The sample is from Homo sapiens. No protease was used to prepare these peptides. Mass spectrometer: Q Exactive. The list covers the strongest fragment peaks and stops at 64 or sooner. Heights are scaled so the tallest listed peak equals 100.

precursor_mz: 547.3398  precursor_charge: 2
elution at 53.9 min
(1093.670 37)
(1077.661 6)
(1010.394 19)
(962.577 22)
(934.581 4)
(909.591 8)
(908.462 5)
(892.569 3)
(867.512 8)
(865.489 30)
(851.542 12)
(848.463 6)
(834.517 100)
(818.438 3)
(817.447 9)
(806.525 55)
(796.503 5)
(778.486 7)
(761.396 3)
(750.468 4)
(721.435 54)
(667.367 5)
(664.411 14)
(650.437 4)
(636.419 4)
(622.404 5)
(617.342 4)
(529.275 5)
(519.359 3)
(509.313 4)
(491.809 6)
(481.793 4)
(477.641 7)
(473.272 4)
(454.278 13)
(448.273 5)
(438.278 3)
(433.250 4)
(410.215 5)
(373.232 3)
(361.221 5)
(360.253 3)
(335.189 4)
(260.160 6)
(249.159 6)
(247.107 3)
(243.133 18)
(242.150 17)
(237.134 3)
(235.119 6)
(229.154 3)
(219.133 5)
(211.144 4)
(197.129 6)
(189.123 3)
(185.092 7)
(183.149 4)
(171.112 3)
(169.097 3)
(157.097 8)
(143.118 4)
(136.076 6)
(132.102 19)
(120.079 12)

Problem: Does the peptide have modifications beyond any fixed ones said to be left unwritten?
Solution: No reportable modification.

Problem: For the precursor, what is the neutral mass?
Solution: The expression (m/z − 1.00728) × 2 evaluates to 1092.665 Da.

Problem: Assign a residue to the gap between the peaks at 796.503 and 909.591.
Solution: Observed difference: 113.088. Matching residue: leucine or isoleucine (L/I). Residue mass: 113.084.

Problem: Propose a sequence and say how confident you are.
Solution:
  SPIRPLGLQL 99%

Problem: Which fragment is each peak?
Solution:
- y1, 132.102
- int LG-CO, 143.118
- a2, 157.097
- int LG, 171.112
- int PI-CO, 183.149
- b2, 185.092
- int PI, 211.144
- y2-H2O, 242.150
- y2-NH3, 243.133
- y2, 260.160
- b7 2+, 361.221
- b4, 454.278
- b9 2+, 481.793
- a6, 636.419
- b6, 664.411
- b7, 721.435
- y7, 796.503
- a8, 806.525
- b8, 834.517
- y8, 909.591
- a9, 934.581
- b9, 962.577
- precursor, 1093.670

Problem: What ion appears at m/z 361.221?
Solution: At m/z 361.221: b7 2+, corresponding to the first 7 residues (SPIRPLG), charge 2+.

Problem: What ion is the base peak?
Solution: mz=834.517; ion=b8; description=the first 8 residues (SPIRPLGL), charge 1+

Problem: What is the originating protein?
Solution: Non-homologous end joining factor IFFO1 (IFFO1, Q0D2I5), residues 132 to 141.

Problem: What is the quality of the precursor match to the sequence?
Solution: Calc. m/z 547.3400, error -0.4 ppm.